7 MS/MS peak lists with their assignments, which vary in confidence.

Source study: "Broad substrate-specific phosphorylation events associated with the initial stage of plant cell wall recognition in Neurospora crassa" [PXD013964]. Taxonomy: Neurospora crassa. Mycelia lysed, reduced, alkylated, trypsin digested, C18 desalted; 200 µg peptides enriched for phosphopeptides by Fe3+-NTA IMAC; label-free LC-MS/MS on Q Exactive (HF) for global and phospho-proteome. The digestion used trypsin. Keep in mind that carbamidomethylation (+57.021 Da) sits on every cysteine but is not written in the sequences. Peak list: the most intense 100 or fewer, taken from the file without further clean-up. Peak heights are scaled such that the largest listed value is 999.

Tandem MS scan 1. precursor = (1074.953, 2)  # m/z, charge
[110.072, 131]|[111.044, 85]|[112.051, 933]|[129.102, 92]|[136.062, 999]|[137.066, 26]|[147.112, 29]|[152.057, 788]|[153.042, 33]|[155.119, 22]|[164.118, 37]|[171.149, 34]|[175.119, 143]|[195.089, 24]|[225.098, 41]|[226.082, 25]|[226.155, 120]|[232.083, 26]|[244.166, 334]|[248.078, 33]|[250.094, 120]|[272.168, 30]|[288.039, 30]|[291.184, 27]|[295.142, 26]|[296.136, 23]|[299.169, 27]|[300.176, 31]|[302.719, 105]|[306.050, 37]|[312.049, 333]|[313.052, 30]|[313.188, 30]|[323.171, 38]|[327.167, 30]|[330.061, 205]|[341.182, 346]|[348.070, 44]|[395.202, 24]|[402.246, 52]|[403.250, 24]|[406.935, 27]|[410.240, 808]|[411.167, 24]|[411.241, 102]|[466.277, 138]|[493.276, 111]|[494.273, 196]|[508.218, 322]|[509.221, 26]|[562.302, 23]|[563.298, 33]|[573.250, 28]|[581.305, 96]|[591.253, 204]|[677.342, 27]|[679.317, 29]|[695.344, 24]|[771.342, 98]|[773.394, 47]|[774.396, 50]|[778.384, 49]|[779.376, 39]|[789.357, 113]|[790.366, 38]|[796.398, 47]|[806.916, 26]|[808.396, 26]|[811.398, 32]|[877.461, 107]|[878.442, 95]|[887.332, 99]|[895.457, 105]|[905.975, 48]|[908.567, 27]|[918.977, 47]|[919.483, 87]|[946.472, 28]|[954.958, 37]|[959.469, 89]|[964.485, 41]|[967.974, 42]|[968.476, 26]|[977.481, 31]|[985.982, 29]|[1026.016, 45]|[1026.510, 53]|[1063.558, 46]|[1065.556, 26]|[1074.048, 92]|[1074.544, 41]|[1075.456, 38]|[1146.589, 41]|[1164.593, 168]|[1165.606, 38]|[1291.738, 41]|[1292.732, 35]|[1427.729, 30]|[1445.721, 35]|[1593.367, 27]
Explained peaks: y1 147.112, y2 244.166, y3 411.167, y4 508.218, y7 887.332, b5 494.273, b6 581.305, b7 695.344, b8 796.398, b9 895.457, y1-18 129.102, y2-18 226.155, y3-98 313.188, y4-98 410.240, y5-98 591.253, y7-98 789.357, b6-18 563.298, b7-18 677.342, b8-18 778.384, b8-17 779.376, b9-18 877.461, b9-17 878.442, b10-98 964.485, b11-98 1063.558, b12-98 1164.593, a2 171.149, a5 466.277, int TGH 296.136, int VTGH 395.202, H immonium 110.072, y4-98+i 411.241, y4+i 509.221, y7-98+i 790.366, b12-98+i 1165.606
Putative peptide: VVTGHSNTVS(ph)VTPTT(ph)PS(ph)PK
Match confidence: low
Lower-ranked matches: VVTGHSNTVSVT(ph)PTT(ph)PS(ph)PK [very low]
The doubt is over which residue is modified.

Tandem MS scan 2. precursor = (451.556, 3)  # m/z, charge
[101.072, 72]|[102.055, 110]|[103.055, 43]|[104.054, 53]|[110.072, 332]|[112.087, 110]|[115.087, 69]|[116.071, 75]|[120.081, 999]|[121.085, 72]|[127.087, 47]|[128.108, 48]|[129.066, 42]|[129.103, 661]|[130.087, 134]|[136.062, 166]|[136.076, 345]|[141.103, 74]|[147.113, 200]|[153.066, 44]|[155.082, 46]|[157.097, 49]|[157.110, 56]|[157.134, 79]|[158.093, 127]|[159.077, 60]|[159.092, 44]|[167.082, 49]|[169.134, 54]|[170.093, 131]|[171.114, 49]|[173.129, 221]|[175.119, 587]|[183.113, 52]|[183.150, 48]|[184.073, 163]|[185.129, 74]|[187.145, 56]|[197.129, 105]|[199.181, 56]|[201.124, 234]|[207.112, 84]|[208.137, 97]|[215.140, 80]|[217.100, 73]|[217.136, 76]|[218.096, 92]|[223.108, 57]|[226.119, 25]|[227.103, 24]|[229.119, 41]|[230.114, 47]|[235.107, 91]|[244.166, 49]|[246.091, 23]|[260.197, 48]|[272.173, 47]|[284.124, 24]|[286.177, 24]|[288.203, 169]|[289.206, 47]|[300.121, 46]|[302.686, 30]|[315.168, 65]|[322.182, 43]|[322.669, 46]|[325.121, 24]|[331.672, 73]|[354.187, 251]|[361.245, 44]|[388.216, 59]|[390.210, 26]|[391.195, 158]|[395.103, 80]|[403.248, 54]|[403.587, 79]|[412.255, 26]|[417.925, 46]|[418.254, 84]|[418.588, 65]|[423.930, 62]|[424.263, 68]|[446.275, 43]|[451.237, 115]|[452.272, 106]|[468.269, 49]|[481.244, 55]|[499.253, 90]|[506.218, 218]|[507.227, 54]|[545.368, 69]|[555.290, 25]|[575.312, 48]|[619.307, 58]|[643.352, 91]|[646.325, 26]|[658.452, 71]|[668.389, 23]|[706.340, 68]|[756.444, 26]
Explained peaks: y1 175.119, y3 391.195, y4 506.218, y5 619.307, y6 706.340, b3 315.168, b5 499.253, b6 646.325, y1-18 157.110, y1-17 158.093, int GEP 284.124, E immonium 102.055, R-17 immonium 112.087, F immonium 120.081, F immonium+i 121.085
Putative peptide: KGEPSFSLDSER as its M+1 isotope
Match confidence: high

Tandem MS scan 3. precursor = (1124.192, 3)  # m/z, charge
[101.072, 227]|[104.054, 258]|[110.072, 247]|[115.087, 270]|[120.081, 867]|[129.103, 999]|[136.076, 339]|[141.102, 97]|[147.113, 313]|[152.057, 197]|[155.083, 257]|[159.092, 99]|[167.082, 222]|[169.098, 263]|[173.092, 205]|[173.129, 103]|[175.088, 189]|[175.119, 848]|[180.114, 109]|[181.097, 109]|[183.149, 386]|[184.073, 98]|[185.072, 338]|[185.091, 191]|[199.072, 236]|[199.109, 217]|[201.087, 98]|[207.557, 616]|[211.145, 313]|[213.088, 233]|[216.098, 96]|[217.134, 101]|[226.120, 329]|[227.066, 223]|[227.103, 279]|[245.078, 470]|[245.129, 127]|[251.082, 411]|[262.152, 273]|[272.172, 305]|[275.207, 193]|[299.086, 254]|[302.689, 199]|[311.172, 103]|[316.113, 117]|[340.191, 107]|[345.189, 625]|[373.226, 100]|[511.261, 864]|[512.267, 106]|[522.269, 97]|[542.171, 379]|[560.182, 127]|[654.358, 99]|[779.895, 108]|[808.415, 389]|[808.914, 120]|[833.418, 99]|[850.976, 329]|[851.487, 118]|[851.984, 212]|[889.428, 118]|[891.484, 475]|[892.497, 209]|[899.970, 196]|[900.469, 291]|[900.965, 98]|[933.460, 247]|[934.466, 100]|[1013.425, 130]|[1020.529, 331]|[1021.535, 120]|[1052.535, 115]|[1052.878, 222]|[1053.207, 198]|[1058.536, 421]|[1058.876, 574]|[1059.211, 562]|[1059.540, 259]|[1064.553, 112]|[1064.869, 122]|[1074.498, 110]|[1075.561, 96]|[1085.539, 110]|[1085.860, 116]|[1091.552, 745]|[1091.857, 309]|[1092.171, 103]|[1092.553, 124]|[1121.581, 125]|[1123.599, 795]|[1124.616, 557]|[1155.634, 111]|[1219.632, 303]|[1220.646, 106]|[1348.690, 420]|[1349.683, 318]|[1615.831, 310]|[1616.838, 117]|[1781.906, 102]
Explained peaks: y1 175.119, y2 262.152, y9 891.484, y10 1020.529, y11 1091.552, y12 1219.632, y13 1348.690, y16 1615.831, y16^2 808.415, y18^2 900.469, b3 345.189, y2-17 245.129, y18-18 1781.906, b5-98 511.261, b9-98 933.460, b9-18 1013.425, int GSA 216.098, int PFK 373.226, Q immonium 101.072, H immonium 110.072, F immonium 120.081, b5-98+i 512.267, y16^2+i 808.914, y18^2+i 900.965, b9-98+i 934.466, y10+i 1021.535, y11+i 1092.553, y12+i 1220.646, y13+i 1349.683, y16+i 1616.838
Putative peptide: TSRPS(ph)PSHTPFKS(ph)PSPGIEQAEGSASTLLSR as its M+1 isotope
Match confidence: low
Lower-ranked matches: TSRPS(ph)PSHTPFKSPS(ph)PGIEQAEGSASTLLSR as its M+1 isotope [very low]; TSRPS(ph)PSHT(ph)PFKSPSPGIEQAEGSASTLLSR as its M+1 isotope [very low]
The doubt is over which residue is modified.

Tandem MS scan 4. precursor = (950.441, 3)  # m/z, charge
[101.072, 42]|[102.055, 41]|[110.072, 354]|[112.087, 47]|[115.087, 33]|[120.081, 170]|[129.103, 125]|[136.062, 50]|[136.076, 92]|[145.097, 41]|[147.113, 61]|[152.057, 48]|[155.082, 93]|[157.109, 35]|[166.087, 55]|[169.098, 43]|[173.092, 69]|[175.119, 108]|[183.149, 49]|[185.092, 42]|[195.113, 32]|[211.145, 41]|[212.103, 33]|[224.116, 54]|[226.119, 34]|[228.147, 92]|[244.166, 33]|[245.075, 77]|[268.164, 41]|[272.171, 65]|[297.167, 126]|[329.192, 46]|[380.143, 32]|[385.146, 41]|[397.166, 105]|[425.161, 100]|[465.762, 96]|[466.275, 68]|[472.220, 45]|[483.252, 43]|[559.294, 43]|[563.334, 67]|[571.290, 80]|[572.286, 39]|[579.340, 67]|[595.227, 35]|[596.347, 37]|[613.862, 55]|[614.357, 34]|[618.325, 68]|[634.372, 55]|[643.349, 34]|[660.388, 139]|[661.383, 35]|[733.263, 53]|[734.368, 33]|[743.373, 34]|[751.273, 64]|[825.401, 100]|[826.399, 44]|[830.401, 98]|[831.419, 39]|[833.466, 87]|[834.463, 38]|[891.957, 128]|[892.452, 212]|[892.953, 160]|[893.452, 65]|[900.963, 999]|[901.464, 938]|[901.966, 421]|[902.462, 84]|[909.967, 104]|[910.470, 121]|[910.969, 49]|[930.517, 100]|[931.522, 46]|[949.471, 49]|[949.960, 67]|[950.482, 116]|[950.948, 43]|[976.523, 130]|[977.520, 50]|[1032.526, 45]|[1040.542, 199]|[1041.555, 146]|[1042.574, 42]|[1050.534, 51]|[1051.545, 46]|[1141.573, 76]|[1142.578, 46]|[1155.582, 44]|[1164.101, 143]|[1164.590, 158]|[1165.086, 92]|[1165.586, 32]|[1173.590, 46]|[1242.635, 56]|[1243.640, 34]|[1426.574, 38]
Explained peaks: none
Putative peptide: no confident match

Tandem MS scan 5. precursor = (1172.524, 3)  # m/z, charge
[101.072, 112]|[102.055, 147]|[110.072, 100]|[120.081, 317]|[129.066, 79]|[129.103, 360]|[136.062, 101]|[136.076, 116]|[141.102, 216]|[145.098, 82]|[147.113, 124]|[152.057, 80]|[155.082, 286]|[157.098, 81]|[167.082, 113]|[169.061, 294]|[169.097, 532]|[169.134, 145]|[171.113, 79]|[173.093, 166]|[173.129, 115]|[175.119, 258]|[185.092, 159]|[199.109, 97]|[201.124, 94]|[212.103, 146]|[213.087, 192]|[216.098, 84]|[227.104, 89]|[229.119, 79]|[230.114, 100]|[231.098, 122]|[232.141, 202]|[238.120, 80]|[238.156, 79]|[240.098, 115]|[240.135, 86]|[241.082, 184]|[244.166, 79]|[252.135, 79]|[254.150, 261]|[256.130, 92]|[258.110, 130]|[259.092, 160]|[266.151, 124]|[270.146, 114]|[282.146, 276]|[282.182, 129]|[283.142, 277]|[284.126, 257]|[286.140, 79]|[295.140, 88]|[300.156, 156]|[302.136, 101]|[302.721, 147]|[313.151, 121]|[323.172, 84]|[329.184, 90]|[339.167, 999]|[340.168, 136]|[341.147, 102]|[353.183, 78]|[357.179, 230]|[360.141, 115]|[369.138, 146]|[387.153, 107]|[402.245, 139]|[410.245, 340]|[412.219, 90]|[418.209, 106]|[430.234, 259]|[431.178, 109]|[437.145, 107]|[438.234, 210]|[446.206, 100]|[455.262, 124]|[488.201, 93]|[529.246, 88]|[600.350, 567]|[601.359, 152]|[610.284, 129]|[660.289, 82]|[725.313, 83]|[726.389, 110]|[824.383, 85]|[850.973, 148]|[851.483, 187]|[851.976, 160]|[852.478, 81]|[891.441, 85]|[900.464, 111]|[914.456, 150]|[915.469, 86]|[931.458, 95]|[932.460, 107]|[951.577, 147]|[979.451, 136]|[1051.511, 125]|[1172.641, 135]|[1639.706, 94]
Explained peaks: y1 175.119, y2 232.141, y4 402.245, y6 600.350, b2 173.093, b3 302.136, b4 431.178, b6 660.289, y8-98 726.389, y10-98 914.456, y11-98 1051.511, y16-98 1639.706, b2-18 155.082, b3-18 284.126, a2 145.098, int PTG-18 238.120, int PTG 256.130, int IGD 286.140, int LDA 300.156, int TGLG 329.184, int TEE 360.141, int EEQ 387.153, int QTTV 430.234, int TEEQ 488.201, Q immonium 101.072, E immonium 102.055, H immonium 110.072, F immonium 120.081, y6+i 601.359
Putative peptide: ATEEQTTVSIGDLDAFVTENEDHGMGS(ph)PTGLGR as its M+1 isotope
Match confidence: fairly high

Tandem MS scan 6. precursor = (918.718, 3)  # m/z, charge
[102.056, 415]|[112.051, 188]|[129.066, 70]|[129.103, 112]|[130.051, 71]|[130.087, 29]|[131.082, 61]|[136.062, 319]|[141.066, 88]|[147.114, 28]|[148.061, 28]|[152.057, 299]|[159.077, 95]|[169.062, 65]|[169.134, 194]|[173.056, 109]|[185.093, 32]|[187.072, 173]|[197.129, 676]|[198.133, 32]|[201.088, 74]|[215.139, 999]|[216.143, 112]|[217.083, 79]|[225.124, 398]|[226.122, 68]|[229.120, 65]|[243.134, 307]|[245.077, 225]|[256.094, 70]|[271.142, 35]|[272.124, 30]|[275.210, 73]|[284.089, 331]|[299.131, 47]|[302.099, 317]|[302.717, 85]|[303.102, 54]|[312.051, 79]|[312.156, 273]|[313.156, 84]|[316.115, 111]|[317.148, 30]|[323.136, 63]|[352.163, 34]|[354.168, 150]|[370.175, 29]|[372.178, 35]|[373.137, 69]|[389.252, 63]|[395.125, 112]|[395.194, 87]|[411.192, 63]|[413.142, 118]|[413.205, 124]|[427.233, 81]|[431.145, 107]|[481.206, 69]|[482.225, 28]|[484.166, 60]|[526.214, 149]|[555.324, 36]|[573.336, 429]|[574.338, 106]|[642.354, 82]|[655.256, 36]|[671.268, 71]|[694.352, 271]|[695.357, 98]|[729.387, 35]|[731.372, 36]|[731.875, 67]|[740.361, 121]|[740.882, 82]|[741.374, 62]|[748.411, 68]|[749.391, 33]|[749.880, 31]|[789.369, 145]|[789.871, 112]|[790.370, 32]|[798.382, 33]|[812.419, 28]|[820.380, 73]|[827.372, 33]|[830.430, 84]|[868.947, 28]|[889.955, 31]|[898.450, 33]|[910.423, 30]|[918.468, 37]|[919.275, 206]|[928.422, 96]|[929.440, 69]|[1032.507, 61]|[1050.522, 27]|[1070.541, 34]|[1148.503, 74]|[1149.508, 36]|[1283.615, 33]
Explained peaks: y1 147.114, y2 275.210, y3 389.252, y5 573.336, y7 827.372, y8 928.422, b2 243.134, b3 372.178, y1-18 129.103, y1-17 130.087, y5-18 555.324, y6-98 642.354, y7-98 729.387, y8-98 830.430, y15-98^2 798.382, b2-18 225.124, b3-18 354.168, b4-18 411.192, b5-18 526.214, b6-18 655.256, a1 102.056, a2 215.139, int EGD-18 284.089, int EGD 302.099, int PVD 312.156, int DEA 316.115, int GTGT 317.148, int GDEA 373.137, int TPVD 413.205, int PSNK 427.233, int EGDE 431.145, a2+i 216.143, int EGD+i 303.102, int PVD+i 313.156, y5+i 574.338
Putative peptide: ELEGDEAGTGTPVDTS(ph)SVTSS(ph)PSNKK as its M+1 isotope
Match confidence: very low
Lower-ranked matches: ELEGDEAGTGTPVDT(ph)SSVTSS(ph)PSNKK as its M+1 isotope [very low]; ELEGDEAGTGTPVDTSS(ph)VTSS(ph)PSNKK as its M+1 isotope [very low]; ELEGDEAGTGT(ph)PVDTSSVTSS(ph)PSNKK as its M+1 isotope [very low]
The doubt is over which residue is modified.

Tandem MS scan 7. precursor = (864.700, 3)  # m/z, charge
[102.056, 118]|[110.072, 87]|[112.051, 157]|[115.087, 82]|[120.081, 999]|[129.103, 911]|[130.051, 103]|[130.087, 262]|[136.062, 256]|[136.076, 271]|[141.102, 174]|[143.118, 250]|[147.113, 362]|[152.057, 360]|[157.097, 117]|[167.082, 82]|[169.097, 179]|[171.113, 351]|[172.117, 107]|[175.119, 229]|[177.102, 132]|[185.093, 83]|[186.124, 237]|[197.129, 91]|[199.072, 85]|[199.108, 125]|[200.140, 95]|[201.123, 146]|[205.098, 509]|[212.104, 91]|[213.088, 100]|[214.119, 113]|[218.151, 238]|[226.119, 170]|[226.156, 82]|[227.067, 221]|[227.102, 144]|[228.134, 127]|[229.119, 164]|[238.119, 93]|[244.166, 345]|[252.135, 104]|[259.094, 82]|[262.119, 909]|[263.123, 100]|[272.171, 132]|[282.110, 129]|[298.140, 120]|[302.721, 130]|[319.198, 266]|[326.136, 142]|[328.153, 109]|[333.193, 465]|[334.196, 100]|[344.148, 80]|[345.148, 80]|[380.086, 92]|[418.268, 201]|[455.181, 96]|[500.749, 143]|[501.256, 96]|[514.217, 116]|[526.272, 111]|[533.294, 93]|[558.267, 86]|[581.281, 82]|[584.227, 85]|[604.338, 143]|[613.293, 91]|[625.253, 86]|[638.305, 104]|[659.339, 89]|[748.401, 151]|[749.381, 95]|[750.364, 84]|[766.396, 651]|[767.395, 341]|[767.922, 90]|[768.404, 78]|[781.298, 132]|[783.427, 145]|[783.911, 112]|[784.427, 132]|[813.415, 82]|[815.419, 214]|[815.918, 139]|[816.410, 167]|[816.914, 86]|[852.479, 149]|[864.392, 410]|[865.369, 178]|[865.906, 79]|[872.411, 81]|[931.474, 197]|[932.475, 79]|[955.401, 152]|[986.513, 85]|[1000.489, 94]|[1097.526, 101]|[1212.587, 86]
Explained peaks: y1 147.113, y2 218.151, b2 259.094, b11^2 558.267, y1-18 129.103, y1-17 130.087, y2-18 200.140, y2-17 201.123, b11-18 1097.526, a1 102.056
Putative peptide: EESSKPDASLADSSAGDS(ph)GSDEGLAK as its M+2 isotope
Match confidence: very low
Lower-ranked matches: EESSKPDASLADSSAGDSGS(ph)DEGLAK as its M+2 isotope [very low]; EESSKPDASLADSS(ph)AGDSGSDEGLAK as its M+2 isotope [very low]
The doubt is over which residue is modified.